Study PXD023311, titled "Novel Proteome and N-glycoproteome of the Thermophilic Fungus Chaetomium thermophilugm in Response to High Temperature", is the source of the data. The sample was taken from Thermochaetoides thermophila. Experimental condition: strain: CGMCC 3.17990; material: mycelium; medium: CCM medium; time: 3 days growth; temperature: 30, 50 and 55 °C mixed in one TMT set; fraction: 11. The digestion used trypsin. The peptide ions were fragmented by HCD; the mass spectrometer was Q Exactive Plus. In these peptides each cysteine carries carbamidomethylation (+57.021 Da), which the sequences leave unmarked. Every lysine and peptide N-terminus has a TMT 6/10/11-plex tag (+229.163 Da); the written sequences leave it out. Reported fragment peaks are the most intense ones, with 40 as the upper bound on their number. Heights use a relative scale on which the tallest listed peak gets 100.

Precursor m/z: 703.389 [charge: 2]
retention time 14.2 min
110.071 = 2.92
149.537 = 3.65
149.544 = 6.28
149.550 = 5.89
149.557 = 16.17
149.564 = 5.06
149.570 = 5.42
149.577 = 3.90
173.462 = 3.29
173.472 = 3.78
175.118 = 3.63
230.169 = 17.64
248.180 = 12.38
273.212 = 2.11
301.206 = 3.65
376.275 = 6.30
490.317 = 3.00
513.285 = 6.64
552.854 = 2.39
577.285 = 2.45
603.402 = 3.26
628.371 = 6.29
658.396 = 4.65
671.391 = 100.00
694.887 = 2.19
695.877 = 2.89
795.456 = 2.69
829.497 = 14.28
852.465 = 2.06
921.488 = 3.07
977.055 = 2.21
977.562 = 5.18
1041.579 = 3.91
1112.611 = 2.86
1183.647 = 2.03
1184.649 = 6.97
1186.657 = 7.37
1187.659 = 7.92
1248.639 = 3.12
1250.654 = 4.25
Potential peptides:
  AM[+15.9949]EPELNK [0.90]
Elemental formula: C55[13C]8H106N12[15N]2O19S; Monoisotopic mass: 1404.7688 Da; Cleavages seen: 5 of 7; From protein: Peroxisomal targeting signal receptor (CTHT_0008970, G0S072); Location: 238-245
Explained peaks:
230.169 intact tag
273.212 a1
301.206 b1
376.275 y1
490.317 y2
513.285 b3-CH4SO
577.285 b3
603.402 y3
671.391 precursor-CH4SO²⁺
829.497 y5
852.465 b6-CH4SO
1041.579 y7-CH4SO